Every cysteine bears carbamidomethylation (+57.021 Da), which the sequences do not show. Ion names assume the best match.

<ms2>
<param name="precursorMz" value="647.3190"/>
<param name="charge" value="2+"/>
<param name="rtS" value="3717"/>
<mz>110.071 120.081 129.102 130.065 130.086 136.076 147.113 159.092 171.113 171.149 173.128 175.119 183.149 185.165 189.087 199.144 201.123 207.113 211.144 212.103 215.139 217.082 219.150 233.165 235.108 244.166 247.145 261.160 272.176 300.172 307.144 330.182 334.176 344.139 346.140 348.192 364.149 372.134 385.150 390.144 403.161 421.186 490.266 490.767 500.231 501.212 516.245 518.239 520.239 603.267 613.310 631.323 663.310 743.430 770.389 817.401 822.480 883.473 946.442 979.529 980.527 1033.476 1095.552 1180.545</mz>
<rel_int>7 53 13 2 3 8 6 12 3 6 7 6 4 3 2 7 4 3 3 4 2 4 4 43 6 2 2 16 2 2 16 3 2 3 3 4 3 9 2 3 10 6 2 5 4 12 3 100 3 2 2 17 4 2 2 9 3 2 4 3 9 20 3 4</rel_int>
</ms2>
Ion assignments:
147.113	y1 +K
307.144	y2 +C
421.186	y3 +N
518.239	y4 +P
631.323	y5 +L
817.401	y6 +W
946.442	y7 +E
1033.476	y8 +S
1180.545	y9 +F
261.160	b2 +IF
348.192	b3 +S
663.310	b5 +EW
129.102	y1-H2O
130.086	y1-NH3
500.231	y4-H2O
501.212	y4-NH3
330.182	b3-H2O
233.165	a2
183.149	LP-CO internal
189.087	SE-CO internal
207.113	FS-CO internal
211.144	LP internal
212.103	PN internal
217.082	SE internal
235.108	FS internal
272.176	WL-CO internal
300.172	WL internal
346.140	FSE-H2O internal
364.149	FSE internal
372.134	PNC internal
385.150	SEW-H2O internal
403.161	SEW internal
516.245	SEWL internal
120.081	imm(F)
159.092	imm(W)
Proposed sequence: IFSEWLPNCK
Probability correct: 0.99
Next best: -
Modifications: only the fixed ones; Molecular formula: C60H88N14O16S; Matched intensity: 79%; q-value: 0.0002; Neutral mass: 1292.623 Da

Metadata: Proteins were proteolysed with trypsin. MS/MS on Orbitrap Exploris 480, fragmentation by HCD.